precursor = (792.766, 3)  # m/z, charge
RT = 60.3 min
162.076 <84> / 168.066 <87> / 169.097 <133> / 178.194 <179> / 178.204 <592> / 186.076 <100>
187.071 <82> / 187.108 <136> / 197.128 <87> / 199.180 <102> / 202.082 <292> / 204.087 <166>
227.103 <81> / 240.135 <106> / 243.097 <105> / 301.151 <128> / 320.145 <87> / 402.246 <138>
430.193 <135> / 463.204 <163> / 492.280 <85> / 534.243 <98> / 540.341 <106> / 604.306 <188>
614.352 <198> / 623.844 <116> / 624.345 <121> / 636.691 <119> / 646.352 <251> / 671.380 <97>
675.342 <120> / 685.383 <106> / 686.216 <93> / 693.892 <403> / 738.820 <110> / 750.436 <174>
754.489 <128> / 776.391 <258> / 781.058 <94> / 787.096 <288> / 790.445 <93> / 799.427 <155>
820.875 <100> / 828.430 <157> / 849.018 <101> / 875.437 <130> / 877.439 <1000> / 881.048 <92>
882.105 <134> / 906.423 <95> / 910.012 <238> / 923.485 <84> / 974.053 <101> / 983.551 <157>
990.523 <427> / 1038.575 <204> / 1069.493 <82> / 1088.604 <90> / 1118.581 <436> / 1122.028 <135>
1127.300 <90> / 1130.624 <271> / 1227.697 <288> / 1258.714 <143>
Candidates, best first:
- SNVEKIQLAFKQITTASDNLR - firm, 99%
Molecular formula: C103H174N30O34 | Monoisotopic mass: 2375.2809 Da | Cleavages seen: 15 of 20 | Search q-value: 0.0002 | Precursor neutral mass: 2375.276 Da
Assigned peaks:
m/z 202.082: b2
m/z 301.151: b3
m/z 402.246: y3
m/z 430.193: b4
m/z 492.280: b9²⁺
m/z 604.306: y5
m/z 623.844: y11²⁺
m/z 624.345: y11²⁺ M+1
m/z 671.380: b6
m/z 675.342: y6
m/z 685.383: b12-NH3²⁺
m/z 693.892: b12²⁺
m/z 750.436: b13²⁺
m/z 776.391: y7
m/z 787.096: prec-NH3³⁺
m/z 799.427: b7
m/z 877.439: y8
m/z 910.012: y16²⁺
m/z 974.053: y17²⁺
m/z 983.551: b9
m/z 990.523: y9
m/z 1038.575: y18²⁺
m/z 1118.581: y10
m/z 1130.624: b10
m/z 1258.714: b11

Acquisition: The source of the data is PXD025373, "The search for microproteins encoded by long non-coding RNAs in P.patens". Sample species: Physcomitrium patens. Sample conditions: material: gametophore; extract: endogenous peptides. The peptides were analyzed without enzymatic digestion. How were the spectra acquired? On Q Exactive HF, using HCD.